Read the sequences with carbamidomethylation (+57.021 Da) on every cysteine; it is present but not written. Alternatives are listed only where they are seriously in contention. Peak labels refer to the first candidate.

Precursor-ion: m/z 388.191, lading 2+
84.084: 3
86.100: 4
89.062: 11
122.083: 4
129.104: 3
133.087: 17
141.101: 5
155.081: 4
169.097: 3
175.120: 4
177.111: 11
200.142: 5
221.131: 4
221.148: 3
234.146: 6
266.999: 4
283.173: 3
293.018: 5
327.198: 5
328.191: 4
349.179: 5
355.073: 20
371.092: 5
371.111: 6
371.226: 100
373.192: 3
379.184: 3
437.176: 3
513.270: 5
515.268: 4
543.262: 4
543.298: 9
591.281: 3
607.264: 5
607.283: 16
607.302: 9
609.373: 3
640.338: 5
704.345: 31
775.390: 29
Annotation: 141.101 is a2, 169.097 is b2, 175.120 is y1, 379.184 is prec-H2O^2+, 437.176 is y3, 607.283 is y5, 640.338 is y6-CH4SO, 704.345 is y6
Peptide: APGIM(+15.99)DR - 95%
Modifications: oxidation on M5 | Elemental formula: C31H54N10O11S | Theoretical neutral mass: 774.3694 Da | Share of listed intensity explained: 19% | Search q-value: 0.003 | Protein: ATP synthase subunit alpha (atpA, P55987) | Position in protein: 134-140 | Precursor neutral mass: 774.367 Da

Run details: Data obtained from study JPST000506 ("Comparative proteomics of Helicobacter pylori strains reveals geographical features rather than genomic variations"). Sample details: organism: Helicobacter pylori. Digest: trypsin.